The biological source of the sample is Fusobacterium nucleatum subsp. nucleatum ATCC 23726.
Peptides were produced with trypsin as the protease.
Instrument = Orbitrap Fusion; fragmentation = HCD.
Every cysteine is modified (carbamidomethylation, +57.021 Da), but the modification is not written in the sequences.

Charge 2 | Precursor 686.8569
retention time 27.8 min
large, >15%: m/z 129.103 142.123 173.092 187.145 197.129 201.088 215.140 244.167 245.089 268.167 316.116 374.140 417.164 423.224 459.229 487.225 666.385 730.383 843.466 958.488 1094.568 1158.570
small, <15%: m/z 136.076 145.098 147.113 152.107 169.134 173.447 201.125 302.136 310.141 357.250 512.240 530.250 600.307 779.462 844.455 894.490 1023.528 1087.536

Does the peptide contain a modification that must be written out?
Affirmative: oxidation on M8.

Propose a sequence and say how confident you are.
LTAEDIPM(+15.99)EIPK [almost certain]

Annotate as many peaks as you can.
y1-H2O (129.103), internal TA-CO (145.098), y1 (147.113), internal TA (173.092), a2 (187.145), b2-H2O (197.129), internal AE (201.088), b2 (215.140), y2 (244.167), b3-H2O (268.167), internal TAE (302.136), internal AED (316.116), y3 (357.250), internal PM(+15.99)E (374.140), internal TAED (417.164), internal IPM(+15.99)E (487.225), b5-H2O (512.240), b5 (530.250), y6-CH4SO (666.385), y6 (730.383), y7-CH4SO (779.462), y7 (843.466), y8-CH4SO (894.490), y8 (958.488), y9 (1087.536), y10-CH4SO (1094.568), y10 (1158.570)